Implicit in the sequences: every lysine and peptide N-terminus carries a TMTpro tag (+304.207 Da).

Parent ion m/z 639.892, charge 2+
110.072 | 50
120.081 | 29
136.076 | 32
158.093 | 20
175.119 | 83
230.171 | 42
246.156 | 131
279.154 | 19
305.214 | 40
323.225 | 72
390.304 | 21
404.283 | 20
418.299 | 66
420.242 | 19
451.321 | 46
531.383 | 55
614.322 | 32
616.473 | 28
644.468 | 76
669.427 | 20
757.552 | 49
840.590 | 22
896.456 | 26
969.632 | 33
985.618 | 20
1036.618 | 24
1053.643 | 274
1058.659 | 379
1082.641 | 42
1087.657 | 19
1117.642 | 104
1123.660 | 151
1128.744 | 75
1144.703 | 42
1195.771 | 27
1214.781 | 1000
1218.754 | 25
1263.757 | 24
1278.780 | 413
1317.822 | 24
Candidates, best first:
* LLILM(ox)EAR 90%
Elemental formula: C51[13C]7H104N12[15N]2O15S; Calculated mass: 1277.7702 Da; Backbone bonds with an ion: 6 of 7; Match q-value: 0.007; Source protein: Isoleucine--tRNA ligase, cytoplasmic (IARS1, P41252); Organism: Homo sapiens; Neutral mass: 1277.769 Da; Order not fixed by the main ion series: M5-E6
Fragment matches: {"175.119": "y1", "246.156": "y2", "418.299": "b1", "531.383": "b2", "644.468": "b3", "757.552": "b4", "158.093": "y1-NH3", "840.590": "b5-CH4SO", "969.632": "b6-CH4SO", "390.304": "a1", "616.473": "a3", "1278.780": "parent", "305.214": "intact tag"}

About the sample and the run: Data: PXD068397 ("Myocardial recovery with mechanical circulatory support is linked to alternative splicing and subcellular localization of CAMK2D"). The sample was sourced from Homo sapiens. Peptides were generated by digestion with trypsin. Instrument = Q Exactive HF-X. Multiply charged fragments may be listed at their singly charged m/z, since the data were charge-deconvoluted.